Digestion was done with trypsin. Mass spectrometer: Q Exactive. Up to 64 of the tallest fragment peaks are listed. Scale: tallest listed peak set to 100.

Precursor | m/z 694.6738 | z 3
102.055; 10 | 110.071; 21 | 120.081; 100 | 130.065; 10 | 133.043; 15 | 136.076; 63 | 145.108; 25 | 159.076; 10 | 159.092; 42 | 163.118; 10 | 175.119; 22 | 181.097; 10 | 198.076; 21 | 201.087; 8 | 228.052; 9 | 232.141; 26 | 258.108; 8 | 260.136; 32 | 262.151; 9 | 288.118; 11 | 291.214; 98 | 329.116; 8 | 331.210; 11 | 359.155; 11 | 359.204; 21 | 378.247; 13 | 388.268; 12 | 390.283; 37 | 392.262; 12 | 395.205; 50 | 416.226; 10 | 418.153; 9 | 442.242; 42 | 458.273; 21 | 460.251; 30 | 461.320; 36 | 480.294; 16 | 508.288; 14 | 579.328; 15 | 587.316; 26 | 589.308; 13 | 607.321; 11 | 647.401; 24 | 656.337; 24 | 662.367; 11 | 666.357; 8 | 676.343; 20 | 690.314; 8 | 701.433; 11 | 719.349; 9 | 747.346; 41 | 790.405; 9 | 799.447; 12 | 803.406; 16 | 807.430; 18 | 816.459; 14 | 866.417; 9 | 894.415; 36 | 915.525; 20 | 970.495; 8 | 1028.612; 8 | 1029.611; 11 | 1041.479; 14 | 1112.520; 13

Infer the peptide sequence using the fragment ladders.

A neutral mass of 2081.000 Da follows from the precursor at m/z 694.6738 with charge 3+.

Start at 19.018 (water plus a proton) and follow the y series from the C-terminus:
y1 291.214: +272.196 = K(+144.10)
y2 390.283: +99.069 = V
y3 461.320: +71.037 = A
y4 647.401: +186.081 = W
y5 807.430: +160.029 = C(+57.02)
y6 970.495: +163.065 = Y
Step from the final y ion to the whole peptide (MH+): 1111.51 = residues not identified by this step

b series, reading in from the N-terminus, initial value a proton (1.007):
b ion 458.273: +457.266 = residues not identified by this step
b ion 587.316: +129.043 = E
b ion 747.346: +160.030 = C(+57.02)
b ion 894.415: +147.069 = F
b ion 1041.479: +147.064 = F
b ion 1112.520: +71.041 = A

Combined: [gap 457.266]EC[Carbamidomethyl]FFAYC[Carbamidomethyl]WAVK[iTRAQ4plex]. These steps give only the mass of each gap.

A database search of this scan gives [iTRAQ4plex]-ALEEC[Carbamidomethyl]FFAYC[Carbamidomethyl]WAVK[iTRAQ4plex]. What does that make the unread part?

[iTRAQ4plex]-ALE weighs 457.266, for the gap of 457.266.
Peptide mass: 2080.999 Da (calculated).

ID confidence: 99%
Annotation:
mz,ion
120.081,immonium F
291.214,y1
136.076,immonium Y
159.092,immonium W
747.346,b5
390.283,y2
461.320,y3
894.415,b6
587.316,b4
145.108,whole tag
647.401,y4
458.273,b3
807.430,y5
133.043,immonium C(cam)
1041.479,b7
1112.520,b8
102.055,immonium E
866.417,a6
790.405,y5-NH3
418.153,int C[Carbamidomethyl]WA
719.349,a5
970.495,y6